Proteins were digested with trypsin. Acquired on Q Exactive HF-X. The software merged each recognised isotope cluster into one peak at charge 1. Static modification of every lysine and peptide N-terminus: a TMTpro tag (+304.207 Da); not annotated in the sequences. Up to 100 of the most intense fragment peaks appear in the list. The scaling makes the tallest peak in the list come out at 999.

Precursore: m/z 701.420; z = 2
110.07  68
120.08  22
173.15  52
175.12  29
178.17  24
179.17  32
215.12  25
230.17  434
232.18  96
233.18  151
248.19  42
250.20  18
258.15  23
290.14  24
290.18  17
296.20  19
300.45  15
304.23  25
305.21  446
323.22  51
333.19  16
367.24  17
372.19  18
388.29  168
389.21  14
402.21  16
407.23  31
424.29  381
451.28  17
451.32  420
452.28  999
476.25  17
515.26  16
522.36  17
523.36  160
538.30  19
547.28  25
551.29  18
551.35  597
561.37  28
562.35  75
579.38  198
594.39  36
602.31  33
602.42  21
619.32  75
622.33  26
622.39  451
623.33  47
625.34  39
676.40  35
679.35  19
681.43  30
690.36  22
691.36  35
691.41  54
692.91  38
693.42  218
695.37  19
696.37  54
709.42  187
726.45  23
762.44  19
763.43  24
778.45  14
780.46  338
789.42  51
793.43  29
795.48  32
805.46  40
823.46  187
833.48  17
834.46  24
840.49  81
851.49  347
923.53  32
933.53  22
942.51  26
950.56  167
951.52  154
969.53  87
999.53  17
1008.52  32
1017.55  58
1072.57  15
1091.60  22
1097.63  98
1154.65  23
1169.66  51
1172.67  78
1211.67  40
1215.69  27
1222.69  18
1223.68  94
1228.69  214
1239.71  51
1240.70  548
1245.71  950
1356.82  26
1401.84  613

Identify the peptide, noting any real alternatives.
FVASNQK
Conf.: 0.99

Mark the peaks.
* 120.08 = immonium F
* 258.15 = internal VAS
* 305.21 = whole tag
* 372.19 = internal VASN
* 424.29 = a1+
* 451.32 = y1+
* 452.28 = b1+
* 523.36 = a2+
* 551.35 = b2+
* 561.37 = y2-H2O+
* 562.35 = y2-NH3+
* 579.38 = y2+
* 594.39 = a3+
* 622.39 = b3+
* 676.40 = y3-NH3+
* 681.43 = a4+
* 691.41 = b4-H2O+
* 692.91 = prec-NH3++
* 693.42 = y3+
* 709.42 = b4+
* 762.44 = y4-H2O+
* 763.43 = y4-NH3+
* 780.46 = y4+
* 805.46 = b5-H2O+
* 823.46 = b5+
* 833.48 = y5-H2O+
* 834.46 = y5-NH3+
* 851.49 = y5+
* 923.53 = a6+
* 933.53 = y6-NH3+
* 950.56 = y6+
* 951.52 = b6+
* 1401.84 = prec+